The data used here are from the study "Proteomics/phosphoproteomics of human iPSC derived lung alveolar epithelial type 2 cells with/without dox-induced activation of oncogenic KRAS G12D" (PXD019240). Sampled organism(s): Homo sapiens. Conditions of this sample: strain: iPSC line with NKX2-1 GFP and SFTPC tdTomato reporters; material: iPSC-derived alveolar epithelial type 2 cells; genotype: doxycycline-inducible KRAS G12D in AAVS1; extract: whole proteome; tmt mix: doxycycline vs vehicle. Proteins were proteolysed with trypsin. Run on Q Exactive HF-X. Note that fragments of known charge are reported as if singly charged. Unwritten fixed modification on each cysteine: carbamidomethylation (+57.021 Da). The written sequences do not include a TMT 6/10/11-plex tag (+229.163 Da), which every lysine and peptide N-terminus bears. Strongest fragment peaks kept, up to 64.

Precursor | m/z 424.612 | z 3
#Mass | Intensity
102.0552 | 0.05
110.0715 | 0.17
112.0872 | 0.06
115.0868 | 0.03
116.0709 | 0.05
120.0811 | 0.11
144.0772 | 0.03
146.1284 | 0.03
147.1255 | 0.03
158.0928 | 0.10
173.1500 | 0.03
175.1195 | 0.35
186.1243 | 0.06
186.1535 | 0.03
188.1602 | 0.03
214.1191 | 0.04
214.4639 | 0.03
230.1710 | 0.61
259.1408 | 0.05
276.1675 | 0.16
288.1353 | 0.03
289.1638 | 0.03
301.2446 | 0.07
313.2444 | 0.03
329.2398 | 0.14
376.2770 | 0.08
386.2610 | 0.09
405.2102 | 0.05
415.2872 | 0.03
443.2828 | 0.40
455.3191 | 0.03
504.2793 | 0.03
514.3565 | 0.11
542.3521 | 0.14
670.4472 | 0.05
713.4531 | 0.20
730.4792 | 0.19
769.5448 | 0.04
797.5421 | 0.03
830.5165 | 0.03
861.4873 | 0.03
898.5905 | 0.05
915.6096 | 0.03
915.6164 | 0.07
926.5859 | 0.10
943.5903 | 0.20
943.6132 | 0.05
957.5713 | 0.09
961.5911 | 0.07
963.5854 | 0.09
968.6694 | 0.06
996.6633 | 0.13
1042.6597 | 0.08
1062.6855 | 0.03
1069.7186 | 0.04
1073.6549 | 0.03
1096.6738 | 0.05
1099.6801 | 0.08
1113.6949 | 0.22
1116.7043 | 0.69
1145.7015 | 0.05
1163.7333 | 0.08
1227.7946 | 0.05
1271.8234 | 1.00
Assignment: VNVPKTR 98%
Matched intensity: 56%
Bond coverage: 5 of 6
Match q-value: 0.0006
Neutral mass: 1270.814 Da
What each peak is: 112.0872 imm(R-NH3) | 158.0928 y(1)-NH3 | 175.1195 y(1) | 230.1710 cleaved tag | 259.1408 y(2)-NH3 | 276.1675 y(2) | 301.2446 a(1) | 329.2398 b(1) | 415.2872 a(2) | 443.2828 b(2) | 514.3565 a(3) | 542.3521 b(3) | 713.4531 y(4)-NH3 | 730.4792 y(4) | 943.5903 y(6) | 968.6694 a(5) | 996.6633 b(5) | 1271.8234 p